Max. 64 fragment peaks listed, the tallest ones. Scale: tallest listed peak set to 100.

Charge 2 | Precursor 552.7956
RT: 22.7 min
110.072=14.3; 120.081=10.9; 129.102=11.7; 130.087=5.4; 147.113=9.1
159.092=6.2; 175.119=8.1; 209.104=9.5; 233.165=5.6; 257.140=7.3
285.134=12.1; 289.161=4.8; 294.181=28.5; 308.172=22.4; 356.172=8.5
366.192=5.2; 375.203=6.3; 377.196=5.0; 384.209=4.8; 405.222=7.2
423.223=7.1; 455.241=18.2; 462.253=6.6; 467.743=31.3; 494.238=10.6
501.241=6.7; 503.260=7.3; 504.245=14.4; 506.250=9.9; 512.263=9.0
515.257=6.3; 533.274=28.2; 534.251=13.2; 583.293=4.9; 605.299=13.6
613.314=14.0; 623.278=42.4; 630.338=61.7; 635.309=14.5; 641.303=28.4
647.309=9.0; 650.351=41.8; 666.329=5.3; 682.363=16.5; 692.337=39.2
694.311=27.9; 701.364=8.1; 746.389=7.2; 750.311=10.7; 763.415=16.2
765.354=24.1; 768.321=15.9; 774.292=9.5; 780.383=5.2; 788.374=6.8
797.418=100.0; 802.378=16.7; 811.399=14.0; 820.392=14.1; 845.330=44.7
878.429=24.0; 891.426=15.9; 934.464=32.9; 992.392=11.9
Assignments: y1 = 147.11, y2 = 294.18, y3 = 423.22, y5 = 650.35, y6 = 797.42, y7++ = 467.74, y8++ = 503.26, b3 = 308.17, b4 = 455.24, b6 = 682.36, y1-H2O = 129.10, y1-NH3 = 130.09, y4-H2O = 533.27, y4-NH3 = 534.25, y6-NH3 = 780.38, int(AHF) = 356.17, int(FVQ) = 375.20, int(FVQE) = 504.25, int(HFVQ) = 512.26, H immonium = 110.07, F immonium = 120.08
Candidates:
  VAHFVQEFK (99%)
Modifications: none; Formula: C53H77N13O13; Bonds covered: 7 of 8; Precursor neutral mass: 1103.577 Da; Cleavage: one end was not made by the enzyme

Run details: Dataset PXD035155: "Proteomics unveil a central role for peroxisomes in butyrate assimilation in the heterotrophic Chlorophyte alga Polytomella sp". This one is from Polytomella sp. SAG 198.80. The sample: strain: SAG 198.80; material: cells; medium: HBP medium with butyrate (1 gC/L); time: exponential growth phase. Cleaved with trypsin. Acquisition instrument: Q Exactive HF.